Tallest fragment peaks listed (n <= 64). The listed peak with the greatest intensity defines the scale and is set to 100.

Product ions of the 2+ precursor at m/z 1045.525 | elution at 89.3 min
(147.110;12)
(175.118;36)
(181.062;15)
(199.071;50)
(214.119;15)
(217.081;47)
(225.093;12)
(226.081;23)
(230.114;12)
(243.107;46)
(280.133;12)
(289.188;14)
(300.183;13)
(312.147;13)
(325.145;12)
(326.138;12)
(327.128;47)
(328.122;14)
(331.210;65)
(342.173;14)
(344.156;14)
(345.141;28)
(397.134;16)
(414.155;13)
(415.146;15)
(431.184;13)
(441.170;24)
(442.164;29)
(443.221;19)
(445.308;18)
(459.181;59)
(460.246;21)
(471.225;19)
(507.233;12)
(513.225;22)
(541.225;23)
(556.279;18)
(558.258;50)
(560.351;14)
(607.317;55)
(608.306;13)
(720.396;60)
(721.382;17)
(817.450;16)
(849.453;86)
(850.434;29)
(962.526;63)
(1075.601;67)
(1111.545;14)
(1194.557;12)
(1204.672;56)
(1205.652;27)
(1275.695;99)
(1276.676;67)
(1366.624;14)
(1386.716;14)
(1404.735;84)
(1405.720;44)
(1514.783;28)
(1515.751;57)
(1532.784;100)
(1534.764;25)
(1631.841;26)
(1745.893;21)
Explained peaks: 175.12 y1 | 331.21 y3 | 460.25 y4 | 607.32 y5 | 720.40 y6 | 849.45 y7 | 962.53 y8 | 1075.60 y9 | 1204.67 y10 | 1275.70 y11 | 1404.74 y12 | 1532.78 y13 | 1631.84 y14 | 1745.89 y15 | 217.08 b2 | 345.14 b3 | 459.18 b4 | 558.26 b5 | 443.22 y4-NH3 | 1386.72 y12-H2O | 1514.78 y13-H2O | 1515.75 y13-NH3 | 199.07 b2-H2O | 327.13 b3-H2O | 441.17 b4-H2O | 442.16 b4-NH3 | 541.23 b5-NH3 | 431.18 a4 | 214.12 internal-NV | 230.11 internal-TQ | 243.11 internal-QN | 342.17 internal-QNV | 344.16 internal-TQN
Best hit: DTQNVQEAELIELFEGVR
Assignment confidence: high
PTMs: none
Elemental formula: C90H144N24O33
Monoisotopic mass: 2089.0328 Da
Cleavages seen: 15 of 17
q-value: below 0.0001
Neutral mass: 2089.035 Da
Order not shown by the fragments: D1-T2, G16-V17

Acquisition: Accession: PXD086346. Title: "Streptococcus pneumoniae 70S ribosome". Origin (species): Streptococcus pneumoniae TIGR4. Recorded for this sample: strain: TIGR4; material: purified 70S ribosome; extract: in-gel trypsin digest, three gel slices. Proteins were digested with trypsin. The instrument used was Q Exactive HF.